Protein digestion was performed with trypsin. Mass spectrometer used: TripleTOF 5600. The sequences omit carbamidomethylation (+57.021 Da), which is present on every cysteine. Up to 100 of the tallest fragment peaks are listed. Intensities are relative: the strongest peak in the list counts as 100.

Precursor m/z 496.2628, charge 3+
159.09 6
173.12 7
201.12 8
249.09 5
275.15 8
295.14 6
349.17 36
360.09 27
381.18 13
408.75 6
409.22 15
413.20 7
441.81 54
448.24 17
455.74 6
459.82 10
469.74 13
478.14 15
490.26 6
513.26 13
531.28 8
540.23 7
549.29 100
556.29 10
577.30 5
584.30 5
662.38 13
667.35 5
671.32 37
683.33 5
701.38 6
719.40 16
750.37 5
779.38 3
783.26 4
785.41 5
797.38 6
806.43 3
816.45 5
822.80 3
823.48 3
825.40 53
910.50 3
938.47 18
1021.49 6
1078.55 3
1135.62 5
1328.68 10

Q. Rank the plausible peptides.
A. {"SAIHFDPGLTVSDK": "high, 99%"}

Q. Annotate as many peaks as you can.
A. 201.12 -> internal TV, 349.17 -> y3, 409.22 -> b4, 413.20 -> b8^2+, 448.24 -> y4, 469.74 -> b9^2+, 490.26 -> precursor-H2O^3+, 531.28 -> y5-H2O, 549.29 -> y5, 556.29 -> b5, 662.38 -> y6, 671.32 -> b6, 701.38 -> y7-H2O, 719.40 -> y7, 816.45 -> y8, 825.40 -> b8, 938.47 -> b9, 1021.49 -> b10-H2O, 1078.55 -> y10, 1328.68 -> y12

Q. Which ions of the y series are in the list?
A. y3, y4, y5, y6, y7, y8, y10 and y12.

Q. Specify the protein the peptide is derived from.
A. ADP-ribosylation factor GTPase-activating protein AGD3 (AGD3, Q5W7F2), residues 591 to 604 (not unique: other genes encoding it, 3).

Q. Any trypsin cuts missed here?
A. The peptide contains none.

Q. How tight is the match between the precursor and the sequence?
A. Referenced to the computed m/z of 496.2561, the error is +13.6 ppm.